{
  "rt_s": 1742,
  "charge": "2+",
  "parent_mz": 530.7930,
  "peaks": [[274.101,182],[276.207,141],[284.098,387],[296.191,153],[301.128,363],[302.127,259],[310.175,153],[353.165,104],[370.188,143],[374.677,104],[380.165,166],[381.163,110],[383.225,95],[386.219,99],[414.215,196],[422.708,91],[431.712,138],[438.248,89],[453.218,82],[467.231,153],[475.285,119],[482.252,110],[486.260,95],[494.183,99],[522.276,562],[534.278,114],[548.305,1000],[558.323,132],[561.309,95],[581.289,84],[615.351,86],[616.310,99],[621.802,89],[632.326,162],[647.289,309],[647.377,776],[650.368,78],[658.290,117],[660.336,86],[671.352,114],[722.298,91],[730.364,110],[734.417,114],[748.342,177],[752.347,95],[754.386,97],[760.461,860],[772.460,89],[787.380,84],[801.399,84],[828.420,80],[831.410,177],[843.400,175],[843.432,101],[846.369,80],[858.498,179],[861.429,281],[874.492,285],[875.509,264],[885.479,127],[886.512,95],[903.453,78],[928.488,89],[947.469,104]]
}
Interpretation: WNLVTGDKK, probability 99%
Modified residues: none | Calculated mass: 1059.5713 Da | Error: +0.1 ppm | Matched intensity: 41% | Observed mass: 1059.571 Da | Order taken from the database: T5-G6, D7-K9
Peaks accounted for:
  284.098 b(2)-17
  301.128 b(2)
  386.219 a(3)
  414.215 b(3)
  522.276 p-17^2
  548.305 y(5)
  647.377 y(6)
  671.352 b(6)
  760.461 y(7)
  874.492 y(8)

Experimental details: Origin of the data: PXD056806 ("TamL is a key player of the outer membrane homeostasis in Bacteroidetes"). The sample originates from Flavobacterium johnsoniae. Sample conditions: medium: CYE medium. Enzyme used for proteolysis: trypsin. MS used: timsTOF Pro.